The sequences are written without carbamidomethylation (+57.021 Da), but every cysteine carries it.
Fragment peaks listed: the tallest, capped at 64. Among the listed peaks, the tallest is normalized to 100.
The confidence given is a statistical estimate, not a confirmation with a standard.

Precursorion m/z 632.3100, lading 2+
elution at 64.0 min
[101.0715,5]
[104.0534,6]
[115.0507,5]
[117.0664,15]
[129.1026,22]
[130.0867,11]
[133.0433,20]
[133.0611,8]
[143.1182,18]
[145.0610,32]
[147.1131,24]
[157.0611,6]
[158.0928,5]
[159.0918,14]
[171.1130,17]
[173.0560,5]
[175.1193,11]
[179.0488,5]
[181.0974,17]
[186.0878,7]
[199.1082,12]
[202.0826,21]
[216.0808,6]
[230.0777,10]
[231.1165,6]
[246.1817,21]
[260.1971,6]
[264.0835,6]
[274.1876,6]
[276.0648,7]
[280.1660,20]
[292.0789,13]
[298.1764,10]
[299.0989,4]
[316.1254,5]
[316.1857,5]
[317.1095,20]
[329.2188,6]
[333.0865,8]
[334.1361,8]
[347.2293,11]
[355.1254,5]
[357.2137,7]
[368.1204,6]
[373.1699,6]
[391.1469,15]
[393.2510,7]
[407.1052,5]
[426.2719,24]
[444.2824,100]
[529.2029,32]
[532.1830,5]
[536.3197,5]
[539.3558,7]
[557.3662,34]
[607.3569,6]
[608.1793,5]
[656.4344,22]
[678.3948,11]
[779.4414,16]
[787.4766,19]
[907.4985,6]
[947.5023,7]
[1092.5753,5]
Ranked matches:
  SGGDCMVLPTVK | 99%
Chemical formula: C52H90N14O18S2; Theoretical neutral mass: 1262.5999 Da; Backbone bonds with an ion: 10 of 11; Measured neutral mass: 1262.605 Da; Residues the ladder does not order: S1-G2
Assignments:
* 147.1131 = y(1)
* 246.1817 = y(2)
* 347.2293 = y(3)
* 444.2824 = y(4)
* 557.3662 = y(5)
* 656.4344 = y(6)
* 787.4766 = y(7)
* 947.5023 = y(8)
* 145.0610 = b(2)
* 202.0826 = b(3)
* 317.1095 = b(4)
* 608.1793 = b(6)
* 129.1026 = y(1)-H2O
* 130.0867 = y(1)-NH3
* 329.2188 = y(3)-H2O
* 426.2719 = y(4)-H2O
* 539.3558 = y(5)-H2O
* 299.0989 = b(4)-H2O
* 117.0664 = a(2)
* 115.0507 = internal GG
* 171.1130 = internal PT-CO
* 173.0560 = internal GD
* 181.0974 = internal PT-H2O
* 199.1082 = internal PT
* 230.0777 = internal GGD
* 231.1165 = internal MV
* 264.0835 = internal CM-CO
* 276.0648 = internal DC
* 280.1660 = internal PTV-H2O
* 292.0789 = internal CM
* 298.1764 = internal PTV
* 333.0865 = internal GDC
* 391.1469 = internal CMV
* 407.1052 = internal DCM
* 104.0534 = imm M
* 133.0433 = imm C(cam)

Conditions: Conditions of this sample: organism: Montipora capitata; material: coral tissue and skeletal matrix. Digestion protease: trypsin. The measurements used Q Exactive as the mass spectrometer and HCD for fragmentation.